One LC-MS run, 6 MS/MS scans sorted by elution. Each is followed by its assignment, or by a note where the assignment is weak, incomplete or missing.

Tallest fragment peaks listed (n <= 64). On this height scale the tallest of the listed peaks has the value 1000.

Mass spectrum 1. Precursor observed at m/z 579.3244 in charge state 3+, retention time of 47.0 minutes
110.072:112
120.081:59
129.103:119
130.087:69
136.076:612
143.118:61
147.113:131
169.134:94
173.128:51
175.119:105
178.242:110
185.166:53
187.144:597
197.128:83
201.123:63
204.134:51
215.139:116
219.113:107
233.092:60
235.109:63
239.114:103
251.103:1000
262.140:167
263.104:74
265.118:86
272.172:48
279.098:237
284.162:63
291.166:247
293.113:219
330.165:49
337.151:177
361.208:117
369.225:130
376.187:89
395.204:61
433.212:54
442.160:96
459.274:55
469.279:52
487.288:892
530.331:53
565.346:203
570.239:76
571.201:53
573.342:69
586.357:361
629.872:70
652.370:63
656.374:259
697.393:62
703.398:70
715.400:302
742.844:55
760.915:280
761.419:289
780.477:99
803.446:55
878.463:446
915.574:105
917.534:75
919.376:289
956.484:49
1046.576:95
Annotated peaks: 175.119 [y1 +R] | 272.172 [y2 +P] | 369.225 [y3 +P] | 565.346 [y5 +PV] | 780.477 [y7 +SK] | 917.534 [y8 +H] | 459.274 [y8++] | 1046.576 [y9 +E] | 629.872 [y11++ +LV] | 703.398 [y12++ +F] | 760.915 [y13++ +D] | 215.139 [b2 +TI] | 330.165 [b3 +D] | 197.128 [b2-H2O] | 187.144 [a2] | 376.187 [IDF internal] | 110.072 [imm H] | 120.081 [imm F] | 761.419 [y13++ isotope]
Call: TIDFLVEHSKPVPPR at M+1
Match confidence: very strong, 99%
Close rivals: none close
Theoretical neutral mass: 1733.9465 Da | Order taken from the database: T1-I2, L5-V6, S9-K10, P11-V12

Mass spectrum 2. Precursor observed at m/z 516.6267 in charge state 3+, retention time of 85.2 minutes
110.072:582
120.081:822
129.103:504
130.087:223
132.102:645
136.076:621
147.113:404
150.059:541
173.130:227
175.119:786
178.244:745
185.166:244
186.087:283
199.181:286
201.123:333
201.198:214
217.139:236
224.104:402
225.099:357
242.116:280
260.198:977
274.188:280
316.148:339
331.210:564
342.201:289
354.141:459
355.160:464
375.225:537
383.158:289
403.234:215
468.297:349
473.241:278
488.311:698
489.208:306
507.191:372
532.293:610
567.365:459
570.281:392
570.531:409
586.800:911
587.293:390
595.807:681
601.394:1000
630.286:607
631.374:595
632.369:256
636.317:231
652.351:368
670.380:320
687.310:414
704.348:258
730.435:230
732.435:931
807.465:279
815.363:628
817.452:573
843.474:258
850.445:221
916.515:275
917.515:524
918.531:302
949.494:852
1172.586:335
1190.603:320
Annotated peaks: 175.119 [y1 +R] | 532.293 [y4 +M[+15.9949]IP] | 730.435 [y6 +VV] | 670.380 [b6] | 817.452 [b7 +F] | 916.515 [b8 +V] | 468.297 [y4-CH4SO] | 567.365 [y5-CH4SO] | 120.081 [imm F] | 917.515 [b8 isotope]
Call: KLELEGFVVM[+15.9949]IPR at M+1
Match confidence: moderate, 70%
Close rivals: none close

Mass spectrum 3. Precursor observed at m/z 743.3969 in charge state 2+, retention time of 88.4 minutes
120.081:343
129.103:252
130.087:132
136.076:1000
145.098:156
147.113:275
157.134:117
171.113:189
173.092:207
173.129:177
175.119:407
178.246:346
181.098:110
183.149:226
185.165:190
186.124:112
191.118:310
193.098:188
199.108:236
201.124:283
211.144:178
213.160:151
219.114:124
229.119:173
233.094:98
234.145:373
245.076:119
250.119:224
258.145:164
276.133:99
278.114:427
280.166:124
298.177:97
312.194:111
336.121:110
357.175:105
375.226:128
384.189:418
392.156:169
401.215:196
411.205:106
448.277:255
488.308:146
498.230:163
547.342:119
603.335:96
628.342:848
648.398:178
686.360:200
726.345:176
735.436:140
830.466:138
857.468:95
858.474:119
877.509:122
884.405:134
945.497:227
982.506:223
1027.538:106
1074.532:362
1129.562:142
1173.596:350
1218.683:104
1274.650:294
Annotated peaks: 147.113 [y1 +K] | 375.226 [y3 +VE] | 488.308 [y4 +L] | 603.335 [y5 +D] | 830.466 [y7 +VQ] | 945.497 [y8 +D] | 1074.532 [y9 +E] | 1173.596 [y10 +V] | 1274.650 [y11 +T] | 686.360 [y12++ +P] | 211.144 [b2 +LP] | 312.194 [b3 +T] | 129.103 [y1-H2O] | 130.087 [y1-NH3] | 258.145 [y2-H2O] | 183.149 [a2] | 280.166 [PTV-H2O internal] | 298.177 [PTV internal] | 357.175 [QDL internal]
Call: LPTVEDVQDLVEK at M+1
Match confidence: very strong, 99%
Close rivals: none close
Theoretical neutral mass: 1483.7770 Da | Order taken from the database: V7-Q8, V11-E12

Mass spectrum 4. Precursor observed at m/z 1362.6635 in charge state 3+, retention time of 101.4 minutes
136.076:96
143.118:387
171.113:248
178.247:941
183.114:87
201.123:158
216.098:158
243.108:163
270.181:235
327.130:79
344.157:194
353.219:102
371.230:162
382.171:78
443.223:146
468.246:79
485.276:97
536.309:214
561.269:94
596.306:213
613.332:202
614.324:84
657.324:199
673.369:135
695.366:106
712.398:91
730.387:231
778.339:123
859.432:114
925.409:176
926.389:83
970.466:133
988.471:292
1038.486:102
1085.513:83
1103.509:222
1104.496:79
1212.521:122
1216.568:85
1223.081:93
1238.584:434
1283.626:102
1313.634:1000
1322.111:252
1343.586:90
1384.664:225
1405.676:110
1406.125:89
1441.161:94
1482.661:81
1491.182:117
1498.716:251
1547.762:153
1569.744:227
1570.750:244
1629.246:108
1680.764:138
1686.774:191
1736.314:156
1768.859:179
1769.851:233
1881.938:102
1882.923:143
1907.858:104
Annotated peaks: 536.309 [y4] | 673.369 [y5 +H] | 730.387 [y6 +G] | 859.432 [y7 +E] | 988.471 [y8 +E] | 1103.509 [y9 +D] | 1216.568 [y10 +L] | 1313.634 [y11 +P] | 657.324 [y11++] | 1384.664 [y12 +A] | 1498.716 [y13 +N] | 1569.744 [y14 +A] | 1769.851 [y16 +AQ[+0.9840]] | 1882.923 [y17 +I] | 1491.182 [y26++] | 1629.246 [y28++ +YL] | 1686.774 [y29++ +D] | 1736.314 [y30++ +V] | 1907.858 [y33++ +TNQ] | 171.113 [b2 +GI] | 270.181 [b3 +V] | 371.230 [b4 +T] | 485.276 [b5 +N] | 613.332 [b6 +Q] | 712.398 [b7 +V] | 970.466 [y8-H2O] | 1680.764 [y15-H2O] | 1482.661 [y26-NH3++] | 353.219 [b4-H2O] | 468.246 [b5-NH3] | 596.306 [b6-NH3] | 695.366 [b7-NH3] | 143.118 [a2] | 183.114 [VT-H2O internal] | 201.123 [VT internal] | 216.098 [TN internal] | 243.108 [NQ internal] | 344.157 [TNQ internal] | 443.223 [VTNQ internal] | 136.076 [imm Y] | 1570.750 [y14 isotope]
Call: GIVTNQVDYLTADEEDKYFIAQ[+0.9840]ANAPLDEEGHFLEK at M+2
Match confidence: weak, 55%
Close rivals: GIVTNQVDYLTADEEDKYFIAQAN[+0.9840]APLDEEGHFLEK at M+2, very weak, 30%

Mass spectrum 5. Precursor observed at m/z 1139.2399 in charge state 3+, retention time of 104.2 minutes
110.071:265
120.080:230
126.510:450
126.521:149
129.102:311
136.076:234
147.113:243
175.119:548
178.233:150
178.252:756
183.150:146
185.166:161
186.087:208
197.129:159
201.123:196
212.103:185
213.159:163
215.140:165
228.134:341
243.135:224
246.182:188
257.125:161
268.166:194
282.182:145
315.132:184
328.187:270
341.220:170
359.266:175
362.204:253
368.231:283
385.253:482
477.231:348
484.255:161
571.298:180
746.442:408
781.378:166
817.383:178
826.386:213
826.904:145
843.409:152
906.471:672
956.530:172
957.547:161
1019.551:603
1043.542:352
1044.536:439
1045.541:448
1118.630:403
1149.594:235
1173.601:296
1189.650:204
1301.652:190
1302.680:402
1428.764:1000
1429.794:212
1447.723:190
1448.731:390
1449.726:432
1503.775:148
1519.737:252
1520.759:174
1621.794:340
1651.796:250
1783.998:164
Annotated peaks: 147.113 [y1 +K] | 246.182 [y2 +V] | 359.266 [y3 +L] | 746.442 [y8] | 906.471 [y9 +C[+57.0215]] | 1019.551 [y10 +L] | 1118.630 [y11 +V] | 1189.650 [y12 +A] | 1503.775 [y15 +GEQ] | 228.134 [b3 +AGV] | 341.220 [b4 +I] | 571.298 [b6 +ET] | 1651.796 [b15] | 826.386 [b15++] | 129.102 [y1-H2O] | 1428.764 [y14-H2O] | 1519.737 [b14-NH3] | 817.383 [b15-H2O++] | 315.132 [GEQ internal] | 477.231 [TDLF internal] | 120.080 [imm F]
Call: AGVIETTFKEETETDLFGEQAVLC[+57.0215]GGTTALVK at M+1
Match confidence: strong, 90%
Close rivals: none close
Theoretical neutral mass: 3413.6912 Da | Order taken from the database: A1-V3, E5-T6, T7-D15, L16-F17, G18-Q20, G25-A29

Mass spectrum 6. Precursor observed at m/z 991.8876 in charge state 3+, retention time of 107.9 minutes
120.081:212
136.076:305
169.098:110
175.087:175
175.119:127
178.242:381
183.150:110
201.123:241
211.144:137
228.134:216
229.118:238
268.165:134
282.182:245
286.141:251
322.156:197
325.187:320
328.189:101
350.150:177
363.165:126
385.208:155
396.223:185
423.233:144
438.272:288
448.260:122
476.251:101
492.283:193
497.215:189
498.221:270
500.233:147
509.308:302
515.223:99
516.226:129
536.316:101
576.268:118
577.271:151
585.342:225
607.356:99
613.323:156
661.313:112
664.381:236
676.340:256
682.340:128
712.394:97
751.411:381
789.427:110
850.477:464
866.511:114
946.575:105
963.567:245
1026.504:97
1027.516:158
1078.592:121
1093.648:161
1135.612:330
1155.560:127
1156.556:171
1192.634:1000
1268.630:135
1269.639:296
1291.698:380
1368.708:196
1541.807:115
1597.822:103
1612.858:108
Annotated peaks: 175.119 [y1 +R] | 423.233 [y3 +FT] | 536.316 [y4 +L] | 607.356 [y5 +A] | 664.381 [y6 +G] | 751.411 [y7 +S] | 850.477 [y8 +V] | 963.567 [y9 +I] | 1078.592 [y10 +D] | 1135.612 [y11 +G] | 1192.634 [y12 +G] | 1291.698 [y13 +V] | 1541.807 [y15 +SY] | 228.134 [b2 +IN] | 325.187 [b3 +P] | 438.272 [b4 +L] | 509.308 [b5 +A] | 946.575 [b9] | 1093.648 [b10 +F] | 492.283 [b5-NH3] | 169.098 [AP internal] | 183.150 [PL-CO internal] | 201.123 [DI-CO internal] | 211.144 [PL internal] | 229.118 [DI internal] | 268.165 [APV internal] | 282.182 [PLA internal] | 286.141 [GDI internal] | 328.189 [DIV internal] | 385.208 [GDIV internal] | 396.223 [NPLA internal] | 585.342 [PVQIF internal] | 120.081 [imm F] | 136.076 [imm Y]
Call: INPLAPVQIFPAVASYVGGDIVSGALFTR at M+1
Match confidence: very strong, 99%
Close rivals: none close
Theoretical neutral mass: 2971.6171 Da | Order taken from the database: I1-N2, P6-I9, P11-A14, S15-Y16, F27-T28

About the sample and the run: Sample origin: Moorella thermoacetica ATCC 39073. Cleaved with trypsin. Fragment spectra were generated by HCD and measured on Orbitrap Fusion Lumos.